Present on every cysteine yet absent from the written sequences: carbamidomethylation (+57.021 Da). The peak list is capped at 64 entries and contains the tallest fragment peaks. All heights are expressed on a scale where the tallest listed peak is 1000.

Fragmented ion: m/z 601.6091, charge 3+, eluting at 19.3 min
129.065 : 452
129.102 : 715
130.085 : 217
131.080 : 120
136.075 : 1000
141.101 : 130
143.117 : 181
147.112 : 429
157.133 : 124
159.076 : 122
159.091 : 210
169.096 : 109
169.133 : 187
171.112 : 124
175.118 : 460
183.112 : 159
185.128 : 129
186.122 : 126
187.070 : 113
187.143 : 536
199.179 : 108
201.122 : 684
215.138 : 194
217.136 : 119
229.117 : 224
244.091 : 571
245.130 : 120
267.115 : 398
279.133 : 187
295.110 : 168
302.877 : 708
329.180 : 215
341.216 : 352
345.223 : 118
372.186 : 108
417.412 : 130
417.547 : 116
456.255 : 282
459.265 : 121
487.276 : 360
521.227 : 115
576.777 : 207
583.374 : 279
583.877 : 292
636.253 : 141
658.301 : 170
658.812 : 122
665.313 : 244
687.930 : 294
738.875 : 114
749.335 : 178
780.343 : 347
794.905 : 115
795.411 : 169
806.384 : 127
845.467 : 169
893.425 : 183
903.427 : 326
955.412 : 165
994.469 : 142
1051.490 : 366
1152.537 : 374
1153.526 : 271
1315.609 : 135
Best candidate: GADIMYTGTLDCW(ox)RK
P(correct): 75%
Could also be: another sequence or form (25%)
Ion assignments: 136.075 -> immonium Y | 129.102 -> y1-H2O | 244.091 -> b3 | 129.065 -> b2 | 147.112 -> y1 | 1152.537 -> y9 | 1051.490 -> y8 | 487.276 -> y3-H2O | 780.343 -> y5 | 665.313 -> y4 | 130.085 -> y1-NH3 | 159.091 -> immonium W | 576.777 -> y9^2+ | 893.425 -> y6 | 658.301 -> y10^2+ | 994.469 -> y7 | 1315.609 -> y10

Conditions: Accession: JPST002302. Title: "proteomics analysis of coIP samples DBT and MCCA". The sample analysed here came from Mus musculus. Conditions of this sample: genotype: wild type; treatment: anti-DBT antibody pull-down. Proteins were cut into peptides with trypsin. Fragmentation was carried out by HCD, with Q Exactive as the instrument.